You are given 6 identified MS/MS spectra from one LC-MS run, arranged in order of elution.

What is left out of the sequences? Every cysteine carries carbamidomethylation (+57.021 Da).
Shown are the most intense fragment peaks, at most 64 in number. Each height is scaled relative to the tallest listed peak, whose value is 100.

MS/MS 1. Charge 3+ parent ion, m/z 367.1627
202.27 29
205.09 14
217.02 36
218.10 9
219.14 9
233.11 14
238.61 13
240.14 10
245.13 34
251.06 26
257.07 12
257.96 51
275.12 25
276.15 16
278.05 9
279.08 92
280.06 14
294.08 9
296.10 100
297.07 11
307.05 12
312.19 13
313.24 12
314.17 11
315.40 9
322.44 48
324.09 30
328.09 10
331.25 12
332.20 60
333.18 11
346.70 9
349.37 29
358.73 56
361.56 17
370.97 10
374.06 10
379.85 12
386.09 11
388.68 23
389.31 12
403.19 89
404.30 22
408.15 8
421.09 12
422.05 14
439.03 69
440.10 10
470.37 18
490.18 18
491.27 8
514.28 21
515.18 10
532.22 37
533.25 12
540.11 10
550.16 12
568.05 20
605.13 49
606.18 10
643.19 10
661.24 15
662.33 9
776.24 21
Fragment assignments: 202.27 (y4++) | 275.12 (y2) | 296.10 (a2) | 324.09 (b2) | 331.25 (y6++) | 332.20 (y3) | 388.68 (y7++) | 403.19 (y4) | 404.30 (y4 iso1) | 439.03 (b3) | 440.10 (b3 iso1) | 470.37 (y8++) | 532.22 (y5) | 533.25 (y5 iso1) | 568.05 (b4) | 661.24 (y6) | 776.24 (y7)
Candidate sequences:
  CYDEEAGKK: almost certain
Bond coverage: 7 of 8
Precursor neutral mass: 1098.466 Da

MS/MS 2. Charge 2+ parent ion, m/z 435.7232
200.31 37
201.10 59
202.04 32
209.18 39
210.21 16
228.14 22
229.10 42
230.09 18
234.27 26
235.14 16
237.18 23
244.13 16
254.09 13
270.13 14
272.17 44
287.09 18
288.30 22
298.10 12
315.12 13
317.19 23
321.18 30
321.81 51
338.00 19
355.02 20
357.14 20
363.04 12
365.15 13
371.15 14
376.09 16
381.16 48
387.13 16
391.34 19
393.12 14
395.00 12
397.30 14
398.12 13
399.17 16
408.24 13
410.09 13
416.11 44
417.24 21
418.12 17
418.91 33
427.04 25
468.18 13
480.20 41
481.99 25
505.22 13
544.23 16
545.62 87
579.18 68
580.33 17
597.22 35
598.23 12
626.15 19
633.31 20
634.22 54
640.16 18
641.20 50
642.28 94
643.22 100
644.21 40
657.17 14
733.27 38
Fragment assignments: 228.14 (b2) | 234.27 (y2) | 363.04 (a3 or y3-H2O) | 381.16 (y3) | 391.34 (b3) | 480.20 (y4) | 643.22 (y5) | 644.21 (y5 iso1)
Candidate sequences:
  NIYVM[+15.9949]SK: highly likely
Bond coverage: 4 of 6
Precursor neutral mass: 869.432 Da

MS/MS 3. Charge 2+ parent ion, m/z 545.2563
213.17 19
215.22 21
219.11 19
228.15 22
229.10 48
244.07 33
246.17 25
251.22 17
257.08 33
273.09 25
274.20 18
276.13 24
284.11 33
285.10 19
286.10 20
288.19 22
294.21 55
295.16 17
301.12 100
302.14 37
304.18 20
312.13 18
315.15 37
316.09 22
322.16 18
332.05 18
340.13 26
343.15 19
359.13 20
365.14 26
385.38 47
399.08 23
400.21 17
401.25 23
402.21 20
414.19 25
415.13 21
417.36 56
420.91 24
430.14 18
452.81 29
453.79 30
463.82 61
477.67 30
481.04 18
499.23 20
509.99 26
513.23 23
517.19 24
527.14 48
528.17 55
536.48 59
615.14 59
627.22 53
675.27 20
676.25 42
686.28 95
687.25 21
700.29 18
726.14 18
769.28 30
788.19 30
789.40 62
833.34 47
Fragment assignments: 229.10 (a4) | 257.08 (b4) | 276.13 (y2-H2O) | 294.21 (y2) | 365.14 (y3) | 417.36 (y7++) | 452.81 (y8++) | 528.17 (y4) | 536.48 (p-H2O++) | 615.14 (y5) | 686.28 (y6) | 687.25 (y6 iso1) | 833.34 (y7)
Candidate sequences:
  AGGAM[+15.9949]ASYAFK: almost certain
Bond coverage: 7 of 10
Precursor neutral mass: 1088.498 Da

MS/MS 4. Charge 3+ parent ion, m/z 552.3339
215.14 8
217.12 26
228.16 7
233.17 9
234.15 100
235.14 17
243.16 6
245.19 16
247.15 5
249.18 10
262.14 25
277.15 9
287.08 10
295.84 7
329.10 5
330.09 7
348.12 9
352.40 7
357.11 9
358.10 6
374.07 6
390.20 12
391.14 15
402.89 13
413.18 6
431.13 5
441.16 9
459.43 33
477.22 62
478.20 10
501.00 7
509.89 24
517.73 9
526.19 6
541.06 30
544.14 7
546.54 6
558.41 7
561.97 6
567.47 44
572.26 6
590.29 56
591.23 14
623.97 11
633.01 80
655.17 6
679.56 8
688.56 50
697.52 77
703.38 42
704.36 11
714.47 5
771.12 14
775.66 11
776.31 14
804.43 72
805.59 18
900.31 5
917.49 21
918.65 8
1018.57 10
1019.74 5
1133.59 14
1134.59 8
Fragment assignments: 228.16 (b2) | 501.00 (y9++) | 546.54 (p-H2O+++) | 714.47 (y14++)
Candidate sequences:
  LNVSGLALVIANTNKK: highly likely
Bond coverage: 2 of 15
Precursor neutral mass: 1653.980 Da

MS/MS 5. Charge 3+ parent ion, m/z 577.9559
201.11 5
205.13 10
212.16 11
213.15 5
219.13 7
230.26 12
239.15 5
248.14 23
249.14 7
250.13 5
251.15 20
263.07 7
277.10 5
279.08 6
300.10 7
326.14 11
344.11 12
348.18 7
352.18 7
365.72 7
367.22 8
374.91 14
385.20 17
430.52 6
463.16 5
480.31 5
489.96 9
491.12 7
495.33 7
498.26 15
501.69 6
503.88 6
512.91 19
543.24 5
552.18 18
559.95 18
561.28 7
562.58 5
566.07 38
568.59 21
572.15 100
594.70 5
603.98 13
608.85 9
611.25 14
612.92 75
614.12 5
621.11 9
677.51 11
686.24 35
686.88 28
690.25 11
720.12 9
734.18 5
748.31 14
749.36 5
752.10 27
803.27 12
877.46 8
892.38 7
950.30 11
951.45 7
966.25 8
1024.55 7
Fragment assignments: 212.16 (b2-H2O) | 230.26 (b2 or y2-H2O) | 248.14 (y2) | 344.11 (b3-NH3) | 367.22 (y3-H2O) | 374.91 (y6++) | 385.20 (y3) | 498.26 (y4) | 512.91 (y8++) | 552.18 (b9-H2O++) | 572.15 (p-H2O+++) | 603.98 (y10-H2O++) | 608.85 (b10-H2O++) | 611.25 (y5) | 612.92 (y10++) | 677.51 (y11-H2O++) | 686.24 (y11++) | 690.25 (b6-H2O) | 748.31 (y6) | 749.36 (y6 iso1) | 752.10 (y12++) | 877.46 (y7) | 1024.55 (y8)
Candidate sequences:
  QTMFAEFEHLIHTK: almost certain
Bond coverage: 10 of 13
Precursor neutral mass: 1730.846 Da

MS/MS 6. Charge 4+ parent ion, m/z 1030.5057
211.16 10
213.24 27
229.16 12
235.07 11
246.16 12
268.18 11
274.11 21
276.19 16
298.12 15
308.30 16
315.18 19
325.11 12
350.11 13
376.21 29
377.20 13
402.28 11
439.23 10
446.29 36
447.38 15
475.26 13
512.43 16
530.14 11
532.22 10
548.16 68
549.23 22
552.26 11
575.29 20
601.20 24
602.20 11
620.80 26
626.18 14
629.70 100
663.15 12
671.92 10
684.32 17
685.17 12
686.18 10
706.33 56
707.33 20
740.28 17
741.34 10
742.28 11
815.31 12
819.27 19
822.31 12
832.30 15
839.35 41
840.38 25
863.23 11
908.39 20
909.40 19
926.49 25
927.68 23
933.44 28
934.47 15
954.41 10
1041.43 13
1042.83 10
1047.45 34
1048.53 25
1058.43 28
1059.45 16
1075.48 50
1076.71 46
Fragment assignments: 276.19 (y2) | 376.21 (b3) | 446.29 (y4) | 447.38 (y4 iso1) | 475.26 (b4) | 575.29 (y5) | 706.33 (y6) | 707.33 (y6 iso1) | 819.27 (y7) | 832.30 (b7) | 933.44 (y8) | 934.47 (y8 iso1) | 1047.45 (y9) | 1048.53 (y9 iso1) | 1075.48 (b9)
Candidate sequences:
  VLYVNNENEPTSFDPPIGFNNVSWQPLNNIMEGLTR: highly likely
Bond coverage: 11 of 35
Precursor neutral mass: 4117.994 Da

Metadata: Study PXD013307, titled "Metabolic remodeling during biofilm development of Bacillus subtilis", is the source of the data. The biological source of the sample is Bacillus subtilis subsp. subtilis NCIB 3610 = ATCC 6051 = DSM 10. Sample conditions: strain: NCIB 3610; material: pellicle biofilm cells; time: 32 h. Protein cleavage by trypsin. Fragmentation = HCD. Fragment masses are of low resolution, good to about 0.5 m/z.